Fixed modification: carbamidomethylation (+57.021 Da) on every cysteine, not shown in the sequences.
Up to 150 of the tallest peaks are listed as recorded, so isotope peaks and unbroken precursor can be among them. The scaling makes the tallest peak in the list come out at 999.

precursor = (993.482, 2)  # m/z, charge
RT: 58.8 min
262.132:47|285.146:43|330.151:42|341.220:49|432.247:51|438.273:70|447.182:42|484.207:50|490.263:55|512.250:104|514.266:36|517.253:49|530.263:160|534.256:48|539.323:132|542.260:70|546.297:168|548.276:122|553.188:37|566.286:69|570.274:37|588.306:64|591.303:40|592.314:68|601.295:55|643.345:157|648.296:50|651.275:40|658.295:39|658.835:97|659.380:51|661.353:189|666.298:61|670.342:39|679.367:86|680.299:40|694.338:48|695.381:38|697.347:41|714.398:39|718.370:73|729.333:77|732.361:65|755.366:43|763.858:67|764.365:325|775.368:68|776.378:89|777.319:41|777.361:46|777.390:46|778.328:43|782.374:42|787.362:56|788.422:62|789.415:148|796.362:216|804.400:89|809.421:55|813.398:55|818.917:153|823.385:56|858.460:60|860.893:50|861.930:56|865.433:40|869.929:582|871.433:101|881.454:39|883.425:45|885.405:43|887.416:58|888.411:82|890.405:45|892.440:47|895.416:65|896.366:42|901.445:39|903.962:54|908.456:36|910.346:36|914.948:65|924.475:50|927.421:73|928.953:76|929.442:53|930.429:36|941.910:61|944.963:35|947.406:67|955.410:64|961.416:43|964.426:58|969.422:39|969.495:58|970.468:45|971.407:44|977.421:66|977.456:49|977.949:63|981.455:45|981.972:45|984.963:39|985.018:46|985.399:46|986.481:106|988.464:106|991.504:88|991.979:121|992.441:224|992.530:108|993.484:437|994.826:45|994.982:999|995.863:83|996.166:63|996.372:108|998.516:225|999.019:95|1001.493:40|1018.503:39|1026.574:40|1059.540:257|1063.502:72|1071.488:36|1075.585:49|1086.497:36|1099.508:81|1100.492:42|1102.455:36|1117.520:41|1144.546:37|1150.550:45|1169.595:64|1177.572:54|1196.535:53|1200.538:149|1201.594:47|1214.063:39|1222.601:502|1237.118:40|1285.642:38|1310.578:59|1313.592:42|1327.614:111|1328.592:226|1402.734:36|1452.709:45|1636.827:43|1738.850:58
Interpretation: ALAYDMVYN[Deamidated]GVEIGGGSLR [leaning]
Interpreted peaks:
* 1222.601 = y12
* 993.484 = prec++
* 764.365 = b7
* 1059.540 = y11
* 546.297 = y6
* 927.421 = b8
* 775.368 = y15-H2O++
* 788.422 = y8
* 659.380 = y7
* 534.256 = b5
* 1452.709 = y14
* 984.963 = prec-NH3++

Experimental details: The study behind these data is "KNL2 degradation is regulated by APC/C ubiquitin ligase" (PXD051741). Sample species: Arabidopsis thaliana. Proteins were proteolysed with trypsin. Source instrument: maXis.